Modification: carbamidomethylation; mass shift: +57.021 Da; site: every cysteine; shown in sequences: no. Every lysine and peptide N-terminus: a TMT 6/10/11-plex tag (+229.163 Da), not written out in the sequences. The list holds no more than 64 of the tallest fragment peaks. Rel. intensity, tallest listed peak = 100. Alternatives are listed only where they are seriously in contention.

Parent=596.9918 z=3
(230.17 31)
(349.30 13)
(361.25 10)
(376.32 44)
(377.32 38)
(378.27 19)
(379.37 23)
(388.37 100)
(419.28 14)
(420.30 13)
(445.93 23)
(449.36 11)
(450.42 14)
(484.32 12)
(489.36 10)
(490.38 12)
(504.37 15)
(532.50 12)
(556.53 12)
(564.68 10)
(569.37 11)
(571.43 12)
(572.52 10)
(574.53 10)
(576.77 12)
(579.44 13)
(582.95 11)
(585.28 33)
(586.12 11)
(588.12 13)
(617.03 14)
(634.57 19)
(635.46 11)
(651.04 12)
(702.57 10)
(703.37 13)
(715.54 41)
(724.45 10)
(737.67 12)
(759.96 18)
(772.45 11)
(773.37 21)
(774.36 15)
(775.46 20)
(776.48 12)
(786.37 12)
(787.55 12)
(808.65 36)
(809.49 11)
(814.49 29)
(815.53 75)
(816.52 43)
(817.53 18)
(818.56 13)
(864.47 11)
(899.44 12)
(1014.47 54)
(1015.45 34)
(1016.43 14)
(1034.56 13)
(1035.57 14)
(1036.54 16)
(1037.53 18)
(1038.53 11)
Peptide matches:
1. MVYYLDPSSQK (near certain)
Modifications: only the fixed ones
Calculated monoisotopic mass: 1787.9534 Da
Error: +0.1 ppm
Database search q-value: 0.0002
Annotation:
(230.17 31) "n/a"
(349.30 13) "n/a"
(361.25 10) "b1"
(376.32 44) "y1"
(377.32 38) "n/a"
(378.27 19) "n/a"
(379.37 23) "n/a"
(388.37 100) "y5^2"
(419.28 14) "n/a"
(420.30 13) "n/a"
(445.93 23) "y6^2"
(449.36 11) "n/a"
(450.42 14) "b5^2"
(484.32 12) "n/a"
(489.36 10) "n/a"
(490.38 12) "n/a"
(504.37 15) "y2"
(532.50 12) "n/a"
(556.53 12) "b7^2"
(564.68 10) "n/a"
(569.37 11) "n/a"
(571.43 12) "n/a"
(572.52 10) "n/a"
(574.53 10) "n/a"
(576.77 12) "n/a"
(579.44 13) "n/a"
(582.95 11) "n/a"
(585.28 33) "n/a"
(586.12 11) "n/a"
(588.12 13) "n/a"
(617.03 14) "n/a"
(634.57 19) "n/a"
(635.46 11) "n/a"
(651.04 12) "n/a"
(702.57 10) "n/a"
(703.37 13) "n/a"
(715.54 41) "n/a"
(724.45 10) "n/a"
(737.67 12) "n/a"
(759.96 18) "n/a"
(772.45 11) "n/a"
(773.37 21) "n/a"
(774.36 15) "n/a"
(775.46 20) "y5"
(776.48 12) "y5 isotope"
(786.37 12) "b4"
(787.55 12) "n/a"
(808.65 36) "n/a"
(809.49 11) "n/a"
(814.49 29) "n/a"
(815.53 75) "n/a"
(816.52 43) "n/a"
(817.53 18) "n/a"
(818.56 13) "n/a"
(864.47 11) "n/a"
(899.44 12) "b5"
(1014.47 54) "b6"
(1015.45 34) "b6 isotope"
(1016.43 14) "n/a"
(1034.56 13) "n/a"
(1035.57 14) "n/a"
(1036.54 16) "n/a"
(1037.53 18) "n/a"
(1038.53 11) "n/a"

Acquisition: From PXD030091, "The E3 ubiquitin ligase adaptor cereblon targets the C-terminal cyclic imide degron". The study covers Homo sapiens and Bos taurus. Experimental condition: strain: HEK293T; material: cultured cells; extract: tryptic peptides, high-pH reversed-phase fraction; fraction: 14. Peptides were generated by digestion with trypsin. Instrument used: Orbitrap Fusion Lumos. Fragmentation used: CID. Fragment m/z values are accurate only to about 0.5.